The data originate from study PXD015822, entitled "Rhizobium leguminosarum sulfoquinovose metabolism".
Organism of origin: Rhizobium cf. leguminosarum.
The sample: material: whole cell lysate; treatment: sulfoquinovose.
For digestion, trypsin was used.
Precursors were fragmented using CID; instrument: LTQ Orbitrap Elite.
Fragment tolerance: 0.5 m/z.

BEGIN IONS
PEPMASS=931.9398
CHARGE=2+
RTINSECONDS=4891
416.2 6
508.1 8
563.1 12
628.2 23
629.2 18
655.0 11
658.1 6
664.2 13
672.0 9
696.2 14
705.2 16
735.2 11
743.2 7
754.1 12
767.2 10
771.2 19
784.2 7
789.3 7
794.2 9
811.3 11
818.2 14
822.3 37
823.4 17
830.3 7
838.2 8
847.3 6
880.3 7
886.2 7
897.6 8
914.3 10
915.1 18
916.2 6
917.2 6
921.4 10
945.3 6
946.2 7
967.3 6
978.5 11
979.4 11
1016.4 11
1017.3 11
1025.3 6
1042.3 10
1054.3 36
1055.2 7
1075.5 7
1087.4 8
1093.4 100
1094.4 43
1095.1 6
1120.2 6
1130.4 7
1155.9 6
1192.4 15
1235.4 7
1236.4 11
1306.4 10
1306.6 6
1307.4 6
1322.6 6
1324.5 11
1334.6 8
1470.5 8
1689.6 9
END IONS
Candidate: STSELSEIADSDPGLWR (good)
Calculated mass: 1861.8694 Da; Matched intensity: 9%; Bond coverage: 5 of 16; Order taken from the database: S1-T2, S3-I8, S11-D12, P13-R17
Identified fragments: y(5) = 628.2, y(9) = 1016.4, y(15)²⁺ = 838.2, b(12) = 1235.4, y(7) = 830.3, b(8) = 847.3, y(8) = 945.3